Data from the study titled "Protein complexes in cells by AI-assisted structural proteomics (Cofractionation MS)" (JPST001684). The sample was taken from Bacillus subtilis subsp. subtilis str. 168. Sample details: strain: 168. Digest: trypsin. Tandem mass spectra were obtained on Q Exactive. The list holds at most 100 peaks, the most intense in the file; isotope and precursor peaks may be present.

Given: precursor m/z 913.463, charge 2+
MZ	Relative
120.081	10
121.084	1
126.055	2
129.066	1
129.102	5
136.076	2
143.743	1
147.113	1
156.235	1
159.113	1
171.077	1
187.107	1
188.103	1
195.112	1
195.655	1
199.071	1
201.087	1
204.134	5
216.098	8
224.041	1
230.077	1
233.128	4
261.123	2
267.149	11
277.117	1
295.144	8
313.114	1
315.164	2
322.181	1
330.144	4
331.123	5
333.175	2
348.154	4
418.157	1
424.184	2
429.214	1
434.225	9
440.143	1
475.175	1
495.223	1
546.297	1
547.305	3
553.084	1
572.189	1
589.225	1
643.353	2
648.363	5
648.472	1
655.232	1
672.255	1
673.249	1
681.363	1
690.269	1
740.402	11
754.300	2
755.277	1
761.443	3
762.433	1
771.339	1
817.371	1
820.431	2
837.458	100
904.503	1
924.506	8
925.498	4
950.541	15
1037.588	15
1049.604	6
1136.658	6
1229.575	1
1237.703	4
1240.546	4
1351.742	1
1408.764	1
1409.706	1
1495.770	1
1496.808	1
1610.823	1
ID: TNDSGNTVIYLTITEGK [99%]
Backbone bonds with an ion: 15 of 16
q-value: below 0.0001
Protein: Uncharacterized RNA pseudouridine synthase YtzG (ytzG, O32068)
Location: 170-186
Taxon: Bacillus subtilis
Neutral mass: 1824.911 Da
Fragment assignments: [(129.102, "y1-18"), (136.076, "imm. Y"), (147.113, "y1"), (187.107, "y2-17"), (188.103, "a2"), (199.071, "b2-17"), (204.134, "y2"), (216.098, "b2"), (313.114, "b3-18"), (315.164, "y3-18"), (331.123, "b3"), (333.175, "y3"), (418.157, "b4"), (434.225, "y4"), (475.175, "b5"), (547.305, "y5"), (572.189, "b6-17"), (589.225, "b6"), (648.363, "y6"), (672.255, "b7-18"), (673.249, "b7-17"), (690.269, "b7"), (761.443, "y7"), (924.506, "y8"), (1037.588, "y9"), (1136.658, "y10"), (1237.703, "y11"), (1351.742, "y12"), (1408.764, "y13"), (1610.823, "y15")]